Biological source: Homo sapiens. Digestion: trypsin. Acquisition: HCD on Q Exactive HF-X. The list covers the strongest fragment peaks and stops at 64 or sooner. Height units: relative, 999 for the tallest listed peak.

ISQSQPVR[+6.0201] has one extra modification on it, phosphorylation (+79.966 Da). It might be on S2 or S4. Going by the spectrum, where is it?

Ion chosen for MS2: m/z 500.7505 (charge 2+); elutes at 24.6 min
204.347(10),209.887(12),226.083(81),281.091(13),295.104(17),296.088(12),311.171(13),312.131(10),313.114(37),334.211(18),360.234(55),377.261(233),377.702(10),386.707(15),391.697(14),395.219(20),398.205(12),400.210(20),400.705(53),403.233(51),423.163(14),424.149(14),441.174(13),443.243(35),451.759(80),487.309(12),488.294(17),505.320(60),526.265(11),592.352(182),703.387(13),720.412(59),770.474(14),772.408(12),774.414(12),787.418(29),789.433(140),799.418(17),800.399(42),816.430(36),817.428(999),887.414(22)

Looking at b2 at 281.091, y5 at 592.352 and y6 at 720.412, the match is with S2, not with S4. The modification sits at S2, so the peptide is IS[+79.9663]QSQPVR[+6.0201].

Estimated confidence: 0.99
Fragment assignments: b2 281.091; b3-H3PO4 311.171; y3-NH3 360.234; y3 377.261; y7-H3PO4++ 395.219; b4-H3PO4 398.205; p-H3PO4++ 451.759; y4-H2O 487.309; y4-NH3 488.294; y4 505.320; b5-H3PO4 526.265; y5 592.352; y6-NH3 703.387; y6 720.412; y7-H3PO4 789.433; y7 887.414